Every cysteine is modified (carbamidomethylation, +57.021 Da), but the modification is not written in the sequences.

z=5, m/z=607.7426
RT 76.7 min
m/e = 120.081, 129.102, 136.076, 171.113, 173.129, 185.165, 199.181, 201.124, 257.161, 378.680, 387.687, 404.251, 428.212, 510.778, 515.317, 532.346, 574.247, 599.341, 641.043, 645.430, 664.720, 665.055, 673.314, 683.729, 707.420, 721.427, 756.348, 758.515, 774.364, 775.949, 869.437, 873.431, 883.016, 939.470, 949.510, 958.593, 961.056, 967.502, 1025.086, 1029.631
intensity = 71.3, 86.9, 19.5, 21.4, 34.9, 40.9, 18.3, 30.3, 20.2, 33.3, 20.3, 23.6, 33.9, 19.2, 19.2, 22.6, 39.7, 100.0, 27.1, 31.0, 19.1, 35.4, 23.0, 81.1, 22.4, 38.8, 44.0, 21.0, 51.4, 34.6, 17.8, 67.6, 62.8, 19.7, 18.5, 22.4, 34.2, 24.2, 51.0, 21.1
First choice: SKDDQVTVIGAGVTLHEALAAAELLKKEK 99%
Chemical formula: C133H228N36O44; Explained intensity: 74%; Cleavages seen: 16 of 28; Source protein: Transketolase (TKT, P29401); Measured neutral mass: 3033.677 Da; Order not shown by the fragments: S1-Q5, G12-V13, T14-L15, E17-A20, A22-E23, K27-K29
Assignments: 404.25 = y3 | 532.35 = y4 | 645.43 = y5 | 758.52 = y6 | 958.59 = y8 | 1029.63 = y9 | 515.32 = y9 2+ | 707.42 = y13 2+ | 775.95 = y14 2+ | 883.02 = y16 2+ | 961.06 = y18 2+ | 641.04 = y18 3+ | 664.72 = y19 3+ | 1025.09 = y20 2+ | 683.73 = y20 3+ | 721.43 = y21 3+ | 574.25 = b5 | 673.31 = b6 | 774.36 = b7 | 387.69 = b7 2+ | 873.43 = b8 | 129.10 = y1-H2O | 756.35 = b7-H2O | 378.68 = b7-H2O 2+ | 428.21 = b8-H2O 2+ | 171.11 = internal IG | 173.13 = internal VT-CO | 201.12 = internal VT | 665.06 = y19 3+ M+1

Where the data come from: The specimen is from Homo sapiens. Sample details: clinical group: histologically normal; time: fetal; material: gut; extract: basic reversed-phase peptide fractionation; method: basic reversed-phase fractionation, LTQ Orbitrap Elite; fraction: 01. The enzyme used for digestion was trypsin. Fragmentation = HCD.